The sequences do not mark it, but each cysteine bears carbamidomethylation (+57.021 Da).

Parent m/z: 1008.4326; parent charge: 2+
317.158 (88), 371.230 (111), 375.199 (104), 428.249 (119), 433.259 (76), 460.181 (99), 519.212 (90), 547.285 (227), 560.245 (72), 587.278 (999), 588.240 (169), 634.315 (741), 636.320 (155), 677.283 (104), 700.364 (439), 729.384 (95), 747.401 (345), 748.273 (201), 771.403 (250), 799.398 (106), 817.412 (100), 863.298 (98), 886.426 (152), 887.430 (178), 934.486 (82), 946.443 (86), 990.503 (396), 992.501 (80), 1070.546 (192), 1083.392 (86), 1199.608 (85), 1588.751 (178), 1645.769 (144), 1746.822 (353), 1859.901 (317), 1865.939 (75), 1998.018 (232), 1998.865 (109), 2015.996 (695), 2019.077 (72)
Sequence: (+26.02)-NGFDQCDYGWLSDASVR
Confidence in the match: 85%
Modified residues: an acetaldehyde adduct on the N-terminus
Monoisotopic mass: 2014.8479 Da
Matched intensity: 32%
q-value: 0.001
Protein: Versican core protein (VCAN, P13611)
Protein positions: 289-305
Organism: Homo sapiens
Observed mass: 2014.851 Da
Marked peaks: 317.158 a3, 460.181 b4, 547.285 y5, 560.245 a5, 588.240 b5, 634.315 y6, 729.384 y7-H2O, 747.401 y7, 748.273 b6, 863.298 b7, 990.503 y9, 1083.392 b9

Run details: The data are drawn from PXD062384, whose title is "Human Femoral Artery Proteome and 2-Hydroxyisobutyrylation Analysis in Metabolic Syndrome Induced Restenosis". organism=Homo sapiens. The digestion used trypsin. The mass spectrometer was timsTOF Pro. The peak lists were processed by MaxQuant, which moves fragments of known charge to their 1+ m/z.